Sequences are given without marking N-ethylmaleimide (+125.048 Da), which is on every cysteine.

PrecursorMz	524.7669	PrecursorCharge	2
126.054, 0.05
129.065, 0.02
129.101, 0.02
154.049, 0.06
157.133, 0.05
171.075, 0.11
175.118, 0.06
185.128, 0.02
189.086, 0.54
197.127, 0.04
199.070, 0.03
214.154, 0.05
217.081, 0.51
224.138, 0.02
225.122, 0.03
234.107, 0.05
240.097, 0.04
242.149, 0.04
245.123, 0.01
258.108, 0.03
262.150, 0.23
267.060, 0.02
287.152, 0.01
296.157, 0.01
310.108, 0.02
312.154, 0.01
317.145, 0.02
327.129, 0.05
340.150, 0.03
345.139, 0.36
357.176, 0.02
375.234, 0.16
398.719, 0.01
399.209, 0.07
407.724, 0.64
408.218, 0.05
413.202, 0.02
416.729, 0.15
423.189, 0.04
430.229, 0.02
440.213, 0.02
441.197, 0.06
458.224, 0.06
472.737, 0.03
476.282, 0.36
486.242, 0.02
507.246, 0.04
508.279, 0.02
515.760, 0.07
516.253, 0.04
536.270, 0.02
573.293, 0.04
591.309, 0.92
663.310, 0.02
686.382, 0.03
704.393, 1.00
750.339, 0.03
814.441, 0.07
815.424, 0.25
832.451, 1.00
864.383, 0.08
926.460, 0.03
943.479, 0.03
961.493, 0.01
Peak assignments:
ion	m/z
y1+ +R	175.12
y2+ +S	262.15
y3+ +L	375.23
y4+ +T	476.28
y5+ +D	591.31
y5++	296.16
y6+ +L	704.39
y7+ +Q	832.45
y7++	416.73
y8+ +E	961.49
b2+ +SE	217.08
b3+ +Q	345.14
b4+ +L	458.22
y2-NH3+	245.12
y5-H2O+	573.29
y5-H2O++	287.15
y6-H2O+	686.38
y7-H2O+	814.44
y7-NH3+	815.42
y7-H2O++	407.72
y7-NH3++	408.22
y8-H2O+	943.48
y8-NH3++	472.74
b2-H2O+	199.07
b3-H2O+	327.13
b4-H2O+	440.21
b4-NH3+	441.20
a2+	189.09
a3+	317.15
a4+	430.23
parent-H2O++	515.76
parent-NH3++	516.25
internal-QL-CO	214.15
internal-EQ-H2O	240.10
internal-QL	242.15
internal-EQ	258.11
internal-QLD	357.18
What it could be:
1. SEQLDTLSR | 0.99
PTMs: none | Theoretical neutral mass: 1047.5197 Da | Precursor error: -0.4 ppm | Matched intensity: 88% | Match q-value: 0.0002

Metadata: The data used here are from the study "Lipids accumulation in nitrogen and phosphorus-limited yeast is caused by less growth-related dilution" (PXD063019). The study covers Yarrowia lipolytica and Rhodotorula toruloides. Recorded for this sample: strain: IFO0880; material: cells; method: label-free data-dependent acquisition, Orbitrap Fusion Lumos. Digestion was done with trypsin. MS/MS fragmentation: HCD.